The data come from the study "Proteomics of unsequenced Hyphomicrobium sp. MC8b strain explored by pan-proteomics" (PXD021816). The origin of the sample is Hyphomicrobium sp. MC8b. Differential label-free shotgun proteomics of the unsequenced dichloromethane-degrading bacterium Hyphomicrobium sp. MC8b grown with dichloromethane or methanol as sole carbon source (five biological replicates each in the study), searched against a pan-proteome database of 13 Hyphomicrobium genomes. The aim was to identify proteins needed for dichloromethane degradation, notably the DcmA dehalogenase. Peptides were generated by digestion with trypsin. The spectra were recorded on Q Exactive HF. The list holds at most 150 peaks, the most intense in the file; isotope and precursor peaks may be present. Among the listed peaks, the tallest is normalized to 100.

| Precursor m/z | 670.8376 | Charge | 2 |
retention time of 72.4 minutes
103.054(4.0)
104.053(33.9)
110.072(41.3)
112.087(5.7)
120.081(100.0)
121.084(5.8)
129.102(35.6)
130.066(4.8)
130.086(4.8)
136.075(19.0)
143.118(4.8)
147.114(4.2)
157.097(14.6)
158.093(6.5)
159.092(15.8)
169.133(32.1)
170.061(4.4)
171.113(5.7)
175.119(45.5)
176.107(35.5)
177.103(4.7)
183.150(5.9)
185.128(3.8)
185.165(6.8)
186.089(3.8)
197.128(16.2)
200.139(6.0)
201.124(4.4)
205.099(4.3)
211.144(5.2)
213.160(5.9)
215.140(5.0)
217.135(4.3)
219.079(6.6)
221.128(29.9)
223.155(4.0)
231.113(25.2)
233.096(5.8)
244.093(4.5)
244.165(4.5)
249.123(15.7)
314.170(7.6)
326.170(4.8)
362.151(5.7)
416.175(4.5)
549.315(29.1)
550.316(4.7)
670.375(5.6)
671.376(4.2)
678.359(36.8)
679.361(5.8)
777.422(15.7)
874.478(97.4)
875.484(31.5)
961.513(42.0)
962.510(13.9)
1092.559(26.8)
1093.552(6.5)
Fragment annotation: no ion series assigned
Putative IDs: unassigned
Neutral mass: 1339.661 Da